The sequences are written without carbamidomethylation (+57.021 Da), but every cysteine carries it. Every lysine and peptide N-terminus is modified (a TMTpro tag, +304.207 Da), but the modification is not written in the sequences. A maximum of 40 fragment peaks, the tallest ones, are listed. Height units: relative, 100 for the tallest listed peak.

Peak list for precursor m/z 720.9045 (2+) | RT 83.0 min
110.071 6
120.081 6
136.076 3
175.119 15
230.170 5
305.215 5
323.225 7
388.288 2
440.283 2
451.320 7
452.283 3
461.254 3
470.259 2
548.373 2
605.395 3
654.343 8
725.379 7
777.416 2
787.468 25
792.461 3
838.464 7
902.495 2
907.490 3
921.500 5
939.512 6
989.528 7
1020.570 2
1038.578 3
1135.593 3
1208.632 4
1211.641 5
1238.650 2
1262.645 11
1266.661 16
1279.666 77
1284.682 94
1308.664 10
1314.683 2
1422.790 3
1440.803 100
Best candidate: FSDALTVVER (0.99)
Modifications: only the fixed ones; Molecular formula: C58[13C]7H106N14[15N]2O20; Calculated mass: 1439.7945 Da; Precursor error: -0.0 ppm; Bonds covered: 8 of 9; Protein match: Exportin-6 (Xpo6, A6I931); Order not fixed by the main ion series: V8-E9
Identified fragments:
y1+ 175.119
y7+ 787.468
y8+ 902.495
y9+ 989.528
b1+ 452.283
b3+ 654.343
b4+ 725.379
b5+ 838.464
b6+ 939.512
b7+ 1038.578
b6-H2O+ 921.500
b7-H2O+ 1020.570
precursor+ 1440.803
imm F 120.081
tag ion 305.215

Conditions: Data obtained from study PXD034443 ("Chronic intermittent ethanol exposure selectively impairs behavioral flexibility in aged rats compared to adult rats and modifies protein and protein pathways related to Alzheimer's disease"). Origin (species): Rattus norvegicus. Conditions of this sample: material: hippocampus; time: young adult (8 weeks old at start); tmt mix: ethanol gavage and water gavage rats; fraction: 1. Protein digestion was performed with trypsin. Spectra from Q Exactive HF.